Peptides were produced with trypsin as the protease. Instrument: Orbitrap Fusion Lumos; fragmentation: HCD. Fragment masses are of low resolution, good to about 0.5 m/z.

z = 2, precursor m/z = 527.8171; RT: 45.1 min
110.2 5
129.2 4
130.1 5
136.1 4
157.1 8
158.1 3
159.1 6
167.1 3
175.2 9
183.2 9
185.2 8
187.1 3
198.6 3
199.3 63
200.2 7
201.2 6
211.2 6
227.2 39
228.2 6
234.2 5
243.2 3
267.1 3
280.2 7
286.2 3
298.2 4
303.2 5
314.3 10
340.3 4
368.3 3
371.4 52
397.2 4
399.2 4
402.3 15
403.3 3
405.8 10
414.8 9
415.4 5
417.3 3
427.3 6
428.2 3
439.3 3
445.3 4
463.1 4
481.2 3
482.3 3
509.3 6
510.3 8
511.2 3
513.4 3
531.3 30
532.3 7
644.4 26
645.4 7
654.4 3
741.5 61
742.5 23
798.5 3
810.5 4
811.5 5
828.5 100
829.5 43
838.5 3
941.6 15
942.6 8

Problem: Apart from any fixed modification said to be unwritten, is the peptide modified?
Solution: No, none.

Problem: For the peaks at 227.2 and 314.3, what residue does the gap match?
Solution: The match is serine (S): gap 87.1, residue mass 87.0.

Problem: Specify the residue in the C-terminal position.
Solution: R, that is, arginine.

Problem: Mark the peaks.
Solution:
- y1, 175.2
- y2, 303.2
- y3, 402.3
- y4, 531.3
- y5, 644.4
- y6, 741.5
- y6²⁺, 371.4
- y7, 828.5
- y7²⁺, 414.8
- y8, 941.6
- b2, 227.2
- b3, 314.3
- y4-H2O, 513.4
- y7-H2O, 810.5
- y7-NH3, 811.5
- y7-H2O²⁺, 405.8
- a2, 199.3
- y3+i, 403.3
- y4+i, 532.3
- y5+i, 645.4
- y6+i, 742.5
- y7+i, 829.5
- y8+i, 942.6

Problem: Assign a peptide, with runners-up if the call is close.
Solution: ILSPLEVQR
Confidence in the match: 0.99
Competing matches: none

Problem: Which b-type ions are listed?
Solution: b2 and b3.

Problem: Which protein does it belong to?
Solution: LysM domain-containing protein (Tb05.45E22.300, Q57Z45), residues 176 to 184.